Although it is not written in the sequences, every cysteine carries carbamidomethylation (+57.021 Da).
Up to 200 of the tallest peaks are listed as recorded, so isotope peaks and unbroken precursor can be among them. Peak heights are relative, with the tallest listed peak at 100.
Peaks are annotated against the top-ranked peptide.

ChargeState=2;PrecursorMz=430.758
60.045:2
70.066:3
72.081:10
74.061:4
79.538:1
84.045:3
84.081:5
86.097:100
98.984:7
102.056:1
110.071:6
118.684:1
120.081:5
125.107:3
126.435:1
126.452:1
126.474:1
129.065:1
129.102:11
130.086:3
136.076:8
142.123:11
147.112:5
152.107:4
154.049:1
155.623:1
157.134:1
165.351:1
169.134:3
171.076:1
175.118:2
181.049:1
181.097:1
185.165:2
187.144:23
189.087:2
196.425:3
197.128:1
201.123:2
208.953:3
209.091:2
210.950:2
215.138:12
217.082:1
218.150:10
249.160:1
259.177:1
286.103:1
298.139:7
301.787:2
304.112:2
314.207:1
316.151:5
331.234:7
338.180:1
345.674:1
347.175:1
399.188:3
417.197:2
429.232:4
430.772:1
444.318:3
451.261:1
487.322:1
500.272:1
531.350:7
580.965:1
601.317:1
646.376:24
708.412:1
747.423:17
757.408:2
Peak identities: 60.05 [S immonium]; 74.06 [T immonium]; 84.08 [K-NH3 immonium]; 86.10 [L/I immonium]; 129.10 [y1-H2O]; 130.09 [y1-NH3]; 147.11 [y1]; 187.14 [a2]; 189.09 [internal TD-CO]; 197.13 [b2-H2O]; 201.12 [y2-NH3]; 215.14 [b2]; 217.08 [internal TD]; 218.15 [y2]; 286.10 [internal TDS-H2O]; 298.14 [internal DSL-H2O]; 304.11 [internal TDS]; 314.21 [y3-NH3]; 316.15 [internal DSL]; 331.23 [y3]; 399.19 [b4-H2O]; 417.20 [b4]; 429.23 [internal DSLL]; 444.32 [y4]; 531.35 [y5]; 646.38 [y6]; 747.42 [y7]
Sequence: LTDSLLAK (confidence 99%)
Modifications: none; Chemical formula: C38H69N9O13; Explained intensity: 72%; Cleavages seen: 7 of 7; From protein: Elongation factor 2 (SMACR_00852, A0A8S9A7J5); Observed mass: 859.501 Da; Termini: one end was not made by the enzyme; Stretches of unproven order: none

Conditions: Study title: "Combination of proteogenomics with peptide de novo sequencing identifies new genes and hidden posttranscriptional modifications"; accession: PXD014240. Species of origin: Sordaria macrospora. The sample: strain: R19027 (wild type); genotype: wild type; genome: PRJNA391581; material: mycelium; time: 7 days; medium: BMM liquid medium; method: trypsin digestion, pH 8. Digestion: trypsin.